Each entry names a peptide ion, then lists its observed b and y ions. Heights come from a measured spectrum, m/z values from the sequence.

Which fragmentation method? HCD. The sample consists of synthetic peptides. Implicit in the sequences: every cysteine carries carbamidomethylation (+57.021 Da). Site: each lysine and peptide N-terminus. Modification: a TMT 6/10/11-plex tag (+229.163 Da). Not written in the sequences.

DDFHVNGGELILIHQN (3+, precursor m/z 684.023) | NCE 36
133.061 / 400 "y1"
261.119 / 1600 "y2"
345.197 / 600 "b1"
372.679 / 7797 "b4^2"
398.178 / 4899 "y3"
422.214 / 1200 "b5^2"
460.224 / 5800 "b2"
479.235 / 2199 "b6^2"
507.746 / 1100 "b7^2"
511.262 / 900 "y4"
536.256 / 1600 "b8^2"
600.778 / 9999 "b9^2"
607.292 / 9701 "b3"
624.346 / 900 "y5"
657.320 / 9701 "b10^2"
713.862 / 3601 "b11^2"
737.430 / 500 "y6"
744.351 / 3000 "b4"
770.404 / 1100 "b12^2"
843.420 / 700 "b5"
850.515 / 300 "y7"
957.463 / 100 "b6"
1093.600 / 200 "y10"
1207.643 / 300 "y11"
1426.716 / 100 "b11"

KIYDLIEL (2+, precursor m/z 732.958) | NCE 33
132.102 / 100 "y1"
261.145 / 200 "y2"
374.229 / 100 "y3"
489.805 / 9999 "b4^2"
546.347 / 8398 "b5^2"
587.428 / 400 "b1"
602.889 / 8700 "b6^2"
667.410 / 8500 "b7^2"
700.512 / 200 "b2"
863.576 / 100 "b3"
978.602 / 700 "b4"
1091.687 / 700 "b5"
1204.771 / 500 "b6"

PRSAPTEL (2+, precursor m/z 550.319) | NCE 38
132.102 / 1800 "y1"
261.145 / 400 "y2"
321.200 / 1600 "b4^2"
362.192 / 200 "y3"
369.727 / 1999 "b5^2"
420.250 / 3401 "b6^2"
459.245 / 1300 "y4"
483.324 / 500 "b2"
484.772 / 9999 "b7^2"
530.282 / 300 "y5"
570.356 / 400 "b3"
641.393 / 1500 "b4"
773.415 / 100 "y7"
839.494 / 1500 "b6"
968.536 / 1300 "b7"

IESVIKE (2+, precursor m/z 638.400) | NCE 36
343.254 / 5600 "b1"
472.297 / 5898 "b2"
505.318 / 7099 "y2"
559.329 / 6298 "b3"
564.873 / 7797 "b6^2"
618.402 / 5497 "y3"
658.397 / 9999 "b4"
717.471 / 3000 "y4"
771.481 / 6601 "b5"
804.503 / 6699 "y5"
933.545 / 9799 "y6"

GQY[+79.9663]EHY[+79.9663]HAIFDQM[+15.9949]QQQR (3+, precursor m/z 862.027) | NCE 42
175.119 / 3200 "y1"
287.192 / 1200 "b1"
303.178 / 900 "y2"
415.250 / 2500 "b2"
431.236 / 900 "y3"
462.694 / 9999 "b5^2"
559.295 / 1500 "y4"
584.209 / 5200 "b6^2"
652.739 / 4599 "b7^2"
658.280 / 1899 "b3"
688.257 / 1999 "b8^2"
706.330 / 200 "y5"
744.799 / 700 "b9^2"
787.323 / 5698 "b4"
834.389 / 400 "y6"
875.847 / 800 "b11^2"
924.381 / 3200 "b5"
949.416 / 300 "y7"
1096.484 / 300 "y8"
1167.411 / 1000 "b6"
1209.568 / 200 "y9"

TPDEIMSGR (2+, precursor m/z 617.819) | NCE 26
331.218 / 7499 "b1"
543.298 / 7499 "b3"
672.340 / 2500 "b4"
692.340 / 7499 "y6"
785.424 / 2500 "b5"
904.419 / 9999 "y8"

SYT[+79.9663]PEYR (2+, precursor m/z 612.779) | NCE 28
175.119 / 400 "y1"
338.182 / 1400 "y2"
564.278 / 9999 "y4"
661.280 / 100 "b3"
887.375 / 300 "b5"

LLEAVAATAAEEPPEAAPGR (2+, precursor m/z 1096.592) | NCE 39
175.119 / 800 "y1"
329.193 / 2099 "y3"
343.254 / 5000 "b1"
400.230 / 800 "y4"
456.338 / 2500 "b2"
471.267 / 2600 "y5"
585.381 / 5698 "b3"
600.310 / 300 "y6"
656.418 / 6000 "b4"
697.363 / 500 "y7"
755.486 / 4399 "b5"
794.416 / 9999 "y8"
826.524 / 3200 "b6"
897.561 / 1700 "b7"
923.458 / 1000 "y9"
998.608 / 1000 "b8"
1052.501 / 400 "y10"
1069.646 / 300 "b9"
1123.538 / 800 "y11"
1140.683 / 500 "b10"
1194.575 / 700 "y12"
1269.725 / 500 "b11"
1295.623 / 1100 "y13"
1366.660 / 1300 "y14"
1398.768 / 700 "b12"
1437.697 / 2199 "y15"
1536.765 / 700 "y16"
1607.802 / 700 "y17"
1736.845 / 400 "y18"
1849.929 / 200 "y19"

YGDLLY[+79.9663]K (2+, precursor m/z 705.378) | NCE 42
376.276 / 3200 "y1"
393.234 / 2400 "b1"
450.255 / 1200 "b2"
565.282 / 9999 "b3"
619.305 / 2099 "y2"
678.366 / 3000 "b4"
732.389 / 1100 "y3"
791.450 / 2099 "b5"
845.474 / 1600 "y4"
960.500 / 200 "y5"
1017.522 / 800 "y6"
1034.480 / 400 "b6"